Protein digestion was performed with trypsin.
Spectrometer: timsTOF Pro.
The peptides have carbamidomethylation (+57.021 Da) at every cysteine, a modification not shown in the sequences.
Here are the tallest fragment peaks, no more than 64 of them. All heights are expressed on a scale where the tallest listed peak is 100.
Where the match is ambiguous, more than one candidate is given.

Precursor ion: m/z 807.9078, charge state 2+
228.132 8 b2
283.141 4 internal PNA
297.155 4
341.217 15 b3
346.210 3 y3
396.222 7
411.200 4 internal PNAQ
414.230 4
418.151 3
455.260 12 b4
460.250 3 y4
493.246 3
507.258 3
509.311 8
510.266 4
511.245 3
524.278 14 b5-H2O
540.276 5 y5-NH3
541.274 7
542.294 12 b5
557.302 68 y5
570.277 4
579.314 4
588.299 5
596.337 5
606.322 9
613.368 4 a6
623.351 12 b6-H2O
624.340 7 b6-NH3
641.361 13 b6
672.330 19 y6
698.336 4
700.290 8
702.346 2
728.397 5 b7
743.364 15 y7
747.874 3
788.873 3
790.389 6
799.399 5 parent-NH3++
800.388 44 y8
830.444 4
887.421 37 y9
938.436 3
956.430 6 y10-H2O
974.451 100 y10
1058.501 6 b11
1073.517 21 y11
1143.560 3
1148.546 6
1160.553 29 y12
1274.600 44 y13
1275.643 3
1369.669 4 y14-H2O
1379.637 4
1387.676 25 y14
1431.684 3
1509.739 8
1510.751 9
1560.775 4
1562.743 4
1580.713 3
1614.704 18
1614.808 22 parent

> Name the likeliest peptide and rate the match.
NLLNSVSSGADPNAQK
Reliability: 0.99

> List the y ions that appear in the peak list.
y3, y4, y5, y6, y7, y8, y9, y10, y11, y12, y13 and y14.

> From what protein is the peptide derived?
Zmp:0000001082 (A0A8C1UCY4, Cyprinus carpio), residues 187 to 202 (shared; other genes: 6).

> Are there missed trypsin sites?
None were missed.